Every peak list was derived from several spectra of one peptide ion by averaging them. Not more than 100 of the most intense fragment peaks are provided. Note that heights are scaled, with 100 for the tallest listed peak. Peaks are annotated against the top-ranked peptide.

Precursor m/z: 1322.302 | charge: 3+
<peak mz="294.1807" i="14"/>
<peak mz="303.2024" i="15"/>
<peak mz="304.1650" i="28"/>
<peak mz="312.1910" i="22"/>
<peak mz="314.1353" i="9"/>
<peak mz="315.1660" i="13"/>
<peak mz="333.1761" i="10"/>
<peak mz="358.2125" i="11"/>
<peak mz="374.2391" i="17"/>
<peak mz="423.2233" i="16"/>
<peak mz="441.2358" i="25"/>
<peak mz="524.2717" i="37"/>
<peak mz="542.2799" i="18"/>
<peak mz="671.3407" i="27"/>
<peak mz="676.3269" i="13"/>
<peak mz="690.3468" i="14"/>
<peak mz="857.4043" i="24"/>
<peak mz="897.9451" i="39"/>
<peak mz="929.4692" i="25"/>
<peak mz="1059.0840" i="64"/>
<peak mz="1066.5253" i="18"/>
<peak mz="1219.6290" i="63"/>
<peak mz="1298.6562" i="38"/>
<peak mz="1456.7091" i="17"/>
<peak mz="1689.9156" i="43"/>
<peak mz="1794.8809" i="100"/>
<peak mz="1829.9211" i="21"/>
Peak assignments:
* 303.2024 = y3
* 374.2391 = y4
* 929.4692 = y9
* 1066.5253 = y10
* 1794.8809 = y16
* 897.9451 = y16 2+
* 1298.6562 = y23 2+
* 304.1650 = b3
* 294.1807 = internal PLT-H2O
* 312.1910 = internal PLT
* 358.2125 = internal FLP
* 441.2358 = internal PLTE
* 542.2799 = internal PLTET
Best hit: FGVYSN[+0.9840]TDAQDGIPLTETFLPELFQNHGYYTAAVGK - 60%

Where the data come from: The sample originates from Escherichia coli. The fragments were produced by HCD.